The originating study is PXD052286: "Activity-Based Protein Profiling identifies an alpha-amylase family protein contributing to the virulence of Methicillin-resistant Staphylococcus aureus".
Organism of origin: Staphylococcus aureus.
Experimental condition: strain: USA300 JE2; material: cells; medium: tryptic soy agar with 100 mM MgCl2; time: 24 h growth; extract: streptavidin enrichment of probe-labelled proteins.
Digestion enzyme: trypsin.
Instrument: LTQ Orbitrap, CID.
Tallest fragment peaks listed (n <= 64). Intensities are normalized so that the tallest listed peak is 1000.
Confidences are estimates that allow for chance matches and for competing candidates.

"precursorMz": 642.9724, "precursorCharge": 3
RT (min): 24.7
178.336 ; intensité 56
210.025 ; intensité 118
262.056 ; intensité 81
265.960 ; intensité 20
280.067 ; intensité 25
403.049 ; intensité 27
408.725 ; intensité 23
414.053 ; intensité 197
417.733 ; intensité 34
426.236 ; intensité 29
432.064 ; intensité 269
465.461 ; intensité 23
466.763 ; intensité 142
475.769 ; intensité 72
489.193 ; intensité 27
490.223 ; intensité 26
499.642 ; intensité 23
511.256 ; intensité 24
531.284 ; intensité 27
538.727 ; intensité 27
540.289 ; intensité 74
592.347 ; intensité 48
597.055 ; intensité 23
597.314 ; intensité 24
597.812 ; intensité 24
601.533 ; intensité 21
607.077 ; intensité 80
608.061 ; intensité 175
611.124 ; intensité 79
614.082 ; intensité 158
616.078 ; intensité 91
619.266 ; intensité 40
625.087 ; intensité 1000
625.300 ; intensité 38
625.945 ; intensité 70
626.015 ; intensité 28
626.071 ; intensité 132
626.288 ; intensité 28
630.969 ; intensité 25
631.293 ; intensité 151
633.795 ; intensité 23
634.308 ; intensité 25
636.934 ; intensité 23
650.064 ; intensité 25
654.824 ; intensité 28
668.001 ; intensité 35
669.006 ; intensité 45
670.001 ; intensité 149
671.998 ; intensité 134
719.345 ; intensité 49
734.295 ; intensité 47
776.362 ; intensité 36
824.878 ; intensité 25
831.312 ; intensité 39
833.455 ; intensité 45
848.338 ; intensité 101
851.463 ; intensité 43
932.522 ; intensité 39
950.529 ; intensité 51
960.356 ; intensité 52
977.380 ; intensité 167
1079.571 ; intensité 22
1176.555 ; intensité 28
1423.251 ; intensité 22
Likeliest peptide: IHDLISATVENDENNDK
Posterior probability: 0.99
Modified residues: none; Molecular formula: C79H127N23O33; Calculated mass: 1925.8967 Da; Mass error: -0.7 ppm; Matched intensity: 27%; Bond coverage: 8 of 16; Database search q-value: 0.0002; Taxon: Staphylococcus aureus; Precursor neutral mass: 1925.895 Da
Peaks accounted for: b8(2+) (426.236), b9-H2O(2+) (466.763), b9(2+) (475.769), y8(2+) (489.193), y4 (490.223), b10-H2O(2+) (531.284), y9(2+) (538.727), b10(2+) (540.289), b5 (592.347), b11(2+) (597.314), b11(2+) 13C (597.812), y5 (619.266), b12(2+) (654.824), b13(2+) (719.345), y6 (734.295), b14(2+) (776.362), b15-NH3(2+) (824.878), y7-NH3 (831.312), b8-H2O (833.455), y7 (848.338), b8 (851.463), b9-H2O (932.522), b9 (950.529), y8-NH3 (960.356), y8 (977.380), b10 (1079.571)